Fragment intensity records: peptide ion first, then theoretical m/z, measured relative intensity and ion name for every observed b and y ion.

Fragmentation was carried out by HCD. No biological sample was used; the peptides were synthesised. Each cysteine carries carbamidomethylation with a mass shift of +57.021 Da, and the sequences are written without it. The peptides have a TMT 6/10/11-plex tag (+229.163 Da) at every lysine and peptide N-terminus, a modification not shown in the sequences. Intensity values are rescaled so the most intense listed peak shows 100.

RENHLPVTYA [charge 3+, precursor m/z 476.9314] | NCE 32
253.118	33	y2
354.166	1	y3
383.712	22	b4 2+
440.254	100	b5 2+
488.780	37	b6 2+
538.314	71	b7 2+
588.838	56	b8 2+
670.370	4	b9 2+
766.416	4	b4
879.500	12	b5

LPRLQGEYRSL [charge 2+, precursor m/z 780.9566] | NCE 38
132.102	5	y1
219.134	11	y2
343.254	100	b1
375.235	6	y3
419.279	5	b5 2+
512.311	19	b7 2+
538.298	99	y4
593.843	6	b8 2+
596.408	9	b3
609.833	37	y10 2+
671.893	47	b9 2+
709.492	3	b4
715.409	23	b10 2+
837.551	4	b5
852.421	13	y7
894.572	7	b6
965.505	18	y8
1023.615	46	b7
1186.678	7	b8
1218.659	11	y10

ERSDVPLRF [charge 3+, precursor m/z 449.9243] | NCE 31
166.086	4	y1
258.161	8	b2 2+
266.666	8	y4 2+
301.677	2	b3 2+
322.187	2	y2
359.190	100	b4 2+
408.724	26	b5 2+
435.271	5	y3
457.251	11	b6 2+
495.280	2	y8 2+
513.793	17	b7 2+
532.324	46	y4
631.393	35	y5
717.373	2	b4
746.420	3	y6
816.441	3	b5
833.452	3	y7